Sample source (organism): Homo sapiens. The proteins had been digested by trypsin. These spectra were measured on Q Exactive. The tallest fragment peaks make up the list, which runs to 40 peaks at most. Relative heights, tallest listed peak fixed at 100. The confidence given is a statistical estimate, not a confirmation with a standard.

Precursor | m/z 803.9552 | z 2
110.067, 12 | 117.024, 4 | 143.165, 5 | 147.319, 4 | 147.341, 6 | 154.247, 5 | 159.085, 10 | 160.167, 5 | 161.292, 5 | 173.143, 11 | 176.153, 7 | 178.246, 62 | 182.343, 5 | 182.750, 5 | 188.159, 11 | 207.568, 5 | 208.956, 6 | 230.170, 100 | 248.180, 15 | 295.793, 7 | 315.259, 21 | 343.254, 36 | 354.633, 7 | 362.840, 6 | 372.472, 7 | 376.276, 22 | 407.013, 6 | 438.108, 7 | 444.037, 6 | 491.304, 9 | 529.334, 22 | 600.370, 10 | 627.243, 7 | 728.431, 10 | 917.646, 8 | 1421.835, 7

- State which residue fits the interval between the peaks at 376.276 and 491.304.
  The separation is 115.028, consistent with aspartate (D) at residue mass 115.027.

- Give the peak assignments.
  y1 +K(tmt) 376.276, y2 +D 491.304, b1 +(tmt)-L 343.254, b2 +W 529.334, b3 +A 600.370, b4 +Q 728.431, a1 315.259, intact tag 230.170

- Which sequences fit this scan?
  (tmt)-LWAQM(ox)QIDK(tmt) (99%)

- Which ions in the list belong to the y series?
  y1 and y2.

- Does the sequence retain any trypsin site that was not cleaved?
  There are none.

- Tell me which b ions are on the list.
  b1, b2, b3 and b4.